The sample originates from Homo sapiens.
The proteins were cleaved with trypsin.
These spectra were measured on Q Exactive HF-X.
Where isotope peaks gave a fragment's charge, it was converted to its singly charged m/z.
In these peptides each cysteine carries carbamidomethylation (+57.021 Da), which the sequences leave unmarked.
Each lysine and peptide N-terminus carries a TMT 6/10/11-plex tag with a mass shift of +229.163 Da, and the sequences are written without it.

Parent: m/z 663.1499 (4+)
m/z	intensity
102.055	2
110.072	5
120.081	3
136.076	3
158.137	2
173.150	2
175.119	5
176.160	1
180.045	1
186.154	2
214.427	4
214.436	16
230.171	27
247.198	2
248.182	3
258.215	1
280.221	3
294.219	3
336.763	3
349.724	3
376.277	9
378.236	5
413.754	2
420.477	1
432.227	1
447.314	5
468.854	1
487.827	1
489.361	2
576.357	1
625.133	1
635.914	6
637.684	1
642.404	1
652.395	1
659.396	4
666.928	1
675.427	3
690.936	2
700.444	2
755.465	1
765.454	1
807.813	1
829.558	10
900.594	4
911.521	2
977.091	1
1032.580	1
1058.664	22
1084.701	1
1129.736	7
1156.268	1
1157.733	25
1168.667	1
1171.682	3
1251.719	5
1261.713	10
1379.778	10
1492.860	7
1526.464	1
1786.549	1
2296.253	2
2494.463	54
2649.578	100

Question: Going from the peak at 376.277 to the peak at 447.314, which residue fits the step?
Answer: The separation is 71.037, consistent with alanine (A) at residue mass 71.037.

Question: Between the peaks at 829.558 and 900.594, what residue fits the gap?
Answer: For a gap of 71.036, the match is alanine (A), with residue mass 71.037.

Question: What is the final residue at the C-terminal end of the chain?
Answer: It is lysine (K).

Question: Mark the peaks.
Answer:
376.277: y1
447.314: y2
576.357: y3
1251.719: y7
1379.778: y8
1492.860: y9
294.219: b1 2+
829.558: b3
900.594: b4
1058.664: b6
1157.733: b7
635.914: b8 2+
690.936: b9-H2O 2+
1129.736: a7
2649.578: p
102.055: imm E
230.171: whole tag

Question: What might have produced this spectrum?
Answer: KIEATGVIQSCAKEAK (almost certain, 99%)

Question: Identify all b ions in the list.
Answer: b1, b3, b4, b6, b7 and b8.

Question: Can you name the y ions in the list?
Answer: y1, y2, y3, y7, y8 and y9.

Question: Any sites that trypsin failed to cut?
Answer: The missed-cleavage count is 2, with no cut after K1 and K13.

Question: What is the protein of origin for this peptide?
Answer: Pericentriolar material 1 protein (PCM1, Q15154), residues 1707 to 1722.